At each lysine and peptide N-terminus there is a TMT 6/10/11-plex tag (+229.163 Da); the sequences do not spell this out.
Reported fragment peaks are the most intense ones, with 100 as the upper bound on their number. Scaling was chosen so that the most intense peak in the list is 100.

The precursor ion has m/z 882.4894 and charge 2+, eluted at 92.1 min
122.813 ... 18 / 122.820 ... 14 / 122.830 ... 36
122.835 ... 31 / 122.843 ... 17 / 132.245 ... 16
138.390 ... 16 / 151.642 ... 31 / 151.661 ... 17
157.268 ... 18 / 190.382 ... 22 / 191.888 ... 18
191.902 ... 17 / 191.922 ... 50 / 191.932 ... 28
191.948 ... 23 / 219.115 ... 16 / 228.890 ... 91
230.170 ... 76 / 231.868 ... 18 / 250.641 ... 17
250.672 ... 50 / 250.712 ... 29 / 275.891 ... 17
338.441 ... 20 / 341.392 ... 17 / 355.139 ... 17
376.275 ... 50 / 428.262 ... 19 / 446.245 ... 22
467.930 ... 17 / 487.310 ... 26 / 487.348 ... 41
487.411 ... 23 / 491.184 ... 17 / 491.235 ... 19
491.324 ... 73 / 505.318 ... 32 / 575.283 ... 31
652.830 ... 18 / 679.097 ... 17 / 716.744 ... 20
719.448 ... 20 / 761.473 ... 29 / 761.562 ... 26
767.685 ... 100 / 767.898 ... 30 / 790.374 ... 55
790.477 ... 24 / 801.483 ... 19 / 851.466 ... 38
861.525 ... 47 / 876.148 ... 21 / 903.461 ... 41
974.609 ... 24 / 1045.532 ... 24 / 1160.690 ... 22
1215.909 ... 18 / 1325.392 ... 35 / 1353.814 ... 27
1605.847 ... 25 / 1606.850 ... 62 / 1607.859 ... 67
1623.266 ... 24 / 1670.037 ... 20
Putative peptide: SEESQIAATIEK
Match confidence: fairly confident
Mods: only the fixed ones | Formula: C70[13C]8H132N16[15N]2O27 | Calculated mass: 1762.9718 Da | Error: -4.3 ppm | Backbone bonds with an ion: 8 of 11 | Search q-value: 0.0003 | Observed mass: 1762.964 Da
Peak identities: 230.170 tag ion, 790.374 b5, 376.275 y1, 861.525 y6, 903.461 b6, 505.318 y2, 575.283 b3, 487.310 y2-H2O, 974.609 y7, 790.477 y5, 1045.532 b8, 446.245 b2, 719.448 y4

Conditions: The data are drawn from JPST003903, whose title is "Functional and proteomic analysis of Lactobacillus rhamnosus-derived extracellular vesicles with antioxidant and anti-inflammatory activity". The material is from Lacticaseibacillus rhamnosus. Cleaved with trypsin. MS2 fragmentation method: HCD.